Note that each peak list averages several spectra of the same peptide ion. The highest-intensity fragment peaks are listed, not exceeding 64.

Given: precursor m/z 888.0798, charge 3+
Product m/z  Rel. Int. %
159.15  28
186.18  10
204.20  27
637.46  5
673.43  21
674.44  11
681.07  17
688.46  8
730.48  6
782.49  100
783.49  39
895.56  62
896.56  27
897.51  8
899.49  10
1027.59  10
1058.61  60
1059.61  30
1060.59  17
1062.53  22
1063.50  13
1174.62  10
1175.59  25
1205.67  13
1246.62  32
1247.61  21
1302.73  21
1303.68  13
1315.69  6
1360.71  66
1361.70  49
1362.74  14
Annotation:
y(8): 782.49
b(11): 1360.71
y(9): 895.56
y(10): 1058.61
b(11) 13C: 1361.70
y(8) 13C: 783.49
b(10): 1246.62
y(10) 13C: 1059.61
imm W: 159.15
y(2): 204.20
y(9) 13C: 896.56
b(9): 1175.59
b(8): 1062.53
b(10) 13C: 1247.61
y(12): 1302.73
b(5): 673.43
b(11)++: 681.07
b(8) 13C: 1063.50
y(11): 1205.67
y(12) 13C: 1303.68
b(5) 13C: 674.44
y(2)-H2O: 186.18
b(7): 899.49
Peptide matches: {"WFSDHPEYLANPFYIGGDSYVGK": "99%"}
Elemental formula: C127H168N28O36; Matched intensity: 89%; Bond coverage: 11 of 22; Order not shown by the fragments: W1-H5, P6-E7, G16-V21, G22-K23

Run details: The sample comes from Zea mays. Fragmentation mode: HCD. Low-resolution MS/MS; allow 0.5 m/z on fragment masses.